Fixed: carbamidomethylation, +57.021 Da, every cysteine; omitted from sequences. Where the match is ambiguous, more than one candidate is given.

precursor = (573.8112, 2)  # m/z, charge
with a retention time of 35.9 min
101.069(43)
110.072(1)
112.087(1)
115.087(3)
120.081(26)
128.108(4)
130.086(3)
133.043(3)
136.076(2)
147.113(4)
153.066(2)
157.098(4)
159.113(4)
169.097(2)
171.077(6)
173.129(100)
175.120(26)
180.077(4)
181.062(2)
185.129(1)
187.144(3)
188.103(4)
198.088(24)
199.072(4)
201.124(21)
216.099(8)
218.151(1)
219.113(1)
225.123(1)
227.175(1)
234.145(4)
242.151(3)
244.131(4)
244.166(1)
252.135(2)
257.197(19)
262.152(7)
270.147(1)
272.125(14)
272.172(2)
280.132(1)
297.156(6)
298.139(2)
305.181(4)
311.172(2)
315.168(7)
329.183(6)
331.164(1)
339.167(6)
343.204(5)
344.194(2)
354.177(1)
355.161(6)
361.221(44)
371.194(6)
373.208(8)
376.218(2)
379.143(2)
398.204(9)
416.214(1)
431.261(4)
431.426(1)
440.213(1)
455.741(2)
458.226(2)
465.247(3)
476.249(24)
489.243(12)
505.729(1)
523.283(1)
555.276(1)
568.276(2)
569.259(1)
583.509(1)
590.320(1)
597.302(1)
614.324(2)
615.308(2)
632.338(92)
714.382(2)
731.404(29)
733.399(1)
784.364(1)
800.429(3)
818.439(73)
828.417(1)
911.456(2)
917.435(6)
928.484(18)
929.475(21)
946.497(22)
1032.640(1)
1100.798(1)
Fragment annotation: 112.087 [imm(R-17)], 157.098 [internal VG], 173.129 [a2], 175.120 [y1], 188.103 [internal QS-28], 198.088 [internal QS-18], 201.124 [b2], 216.099 [internal QS], 242.151 [internal LQ], 244.131 [internal SVG], 262.152 [y2], 272.125 [internal GVD], 297.156 [internal QSV-18], 311.172 [b3-18], 315.168 [internal QSV], 329.183 [b3], 344.194 [y3-17], 361.221 [y3], 371.194 [internal VGVD], 398.204 [b4-18], 416.214 [b4], 476.249 [y4], 555.276 [b6-17], 614.324 [y6-18], 615.308 [y6-17], 632.338 [y6], 714.382 [y7-17], 731.404 [y7], 800.429 [y8-18], 818.439 [y8], 928.484 [y9-18], 929.475 [y9-17], 946.497 [y9]
Plausible peptides:
- SLQSVGVDVSR (confidence 99%)
Modified residues: none
Elemental formula: C47H83N15O18
Theoretical neutral mass: 1145.6041 Da
Precursor error: +3.3 ppm
Intensity explained: 71%
Source protein: Ribokinase (rbsK, A0AA87TEX2)
Order not shown by the fragments: S1-L2, G6-V7

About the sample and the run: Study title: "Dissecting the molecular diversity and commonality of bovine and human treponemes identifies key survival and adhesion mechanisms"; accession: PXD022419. Experimental condition: material: cell pellet. The peptides result from digestion with trypsin. The measurements were made on Q Exactive.